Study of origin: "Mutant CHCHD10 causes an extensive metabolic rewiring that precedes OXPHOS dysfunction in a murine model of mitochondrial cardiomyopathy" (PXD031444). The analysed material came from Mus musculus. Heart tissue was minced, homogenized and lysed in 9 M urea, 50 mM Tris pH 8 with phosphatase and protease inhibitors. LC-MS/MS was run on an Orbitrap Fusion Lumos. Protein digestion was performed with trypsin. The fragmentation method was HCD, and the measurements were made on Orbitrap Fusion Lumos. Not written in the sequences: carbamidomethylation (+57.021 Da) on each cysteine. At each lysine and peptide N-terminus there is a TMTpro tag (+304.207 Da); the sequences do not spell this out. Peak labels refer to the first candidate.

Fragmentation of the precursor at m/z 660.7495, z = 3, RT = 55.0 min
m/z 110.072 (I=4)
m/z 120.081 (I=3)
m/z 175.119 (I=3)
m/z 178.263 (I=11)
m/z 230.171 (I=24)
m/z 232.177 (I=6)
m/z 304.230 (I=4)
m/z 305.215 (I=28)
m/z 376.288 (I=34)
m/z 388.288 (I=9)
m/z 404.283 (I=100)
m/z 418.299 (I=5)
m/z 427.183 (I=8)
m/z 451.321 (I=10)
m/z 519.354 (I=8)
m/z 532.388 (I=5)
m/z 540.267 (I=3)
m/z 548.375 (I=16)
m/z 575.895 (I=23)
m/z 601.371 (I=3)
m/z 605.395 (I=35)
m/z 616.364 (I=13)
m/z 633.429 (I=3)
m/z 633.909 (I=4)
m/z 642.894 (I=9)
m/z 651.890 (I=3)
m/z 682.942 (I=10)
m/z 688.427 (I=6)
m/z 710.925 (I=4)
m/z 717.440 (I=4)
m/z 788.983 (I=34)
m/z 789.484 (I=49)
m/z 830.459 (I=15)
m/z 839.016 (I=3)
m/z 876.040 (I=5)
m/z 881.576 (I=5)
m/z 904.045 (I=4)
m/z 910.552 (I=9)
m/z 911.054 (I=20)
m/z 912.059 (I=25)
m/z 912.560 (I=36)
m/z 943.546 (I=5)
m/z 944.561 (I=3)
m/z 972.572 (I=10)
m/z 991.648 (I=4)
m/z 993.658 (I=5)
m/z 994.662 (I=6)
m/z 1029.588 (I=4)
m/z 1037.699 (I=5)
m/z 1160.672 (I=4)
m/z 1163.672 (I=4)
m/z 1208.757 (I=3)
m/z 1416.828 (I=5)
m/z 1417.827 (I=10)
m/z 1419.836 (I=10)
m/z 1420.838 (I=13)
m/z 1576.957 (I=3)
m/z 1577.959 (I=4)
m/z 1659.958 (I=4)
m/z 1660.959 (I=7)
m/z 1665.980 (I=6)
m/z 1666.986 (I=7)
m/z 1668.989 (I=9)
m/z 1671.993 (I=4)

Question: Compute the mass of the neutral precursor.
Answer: 1979.227 Da = 3 × (m/z − 1.00728).

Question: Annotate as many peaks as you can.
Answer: 305.215 (whole tag) | 376.288 (a1) | 404.283 (b1) | 427.183 (int. PDVD) | 451.321 (y1) | 519.354 (y4²⁺) | 540.267 (int. PDVDI) | 548.375 (y2) | 575.895 (y5²⁺) | 605.395 (y3) | 616.364 (b3) | 682.942 (y7²⁺) | 688.427 (b7²⁺) | 788.983 (y9²⁺) | 789.484 (y9²⁺ iso1) | 830.459 (b5) | 943.546 (b6) | 972.572 (int. PDVDIK) | 1037.699 (y4) | 1576.957 (y9) | 1577.959 (y9 iso1)

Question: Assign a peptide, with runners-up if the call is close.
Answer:
1) VPDVDIKGPK: 99%

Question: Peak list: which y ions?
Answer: y1, y2, y3, y4, y5, y7 and y9.

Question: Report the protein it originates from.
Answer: AHNAK nucleoprotein (Ahnak, E9Q616), residues 1225 to 1234.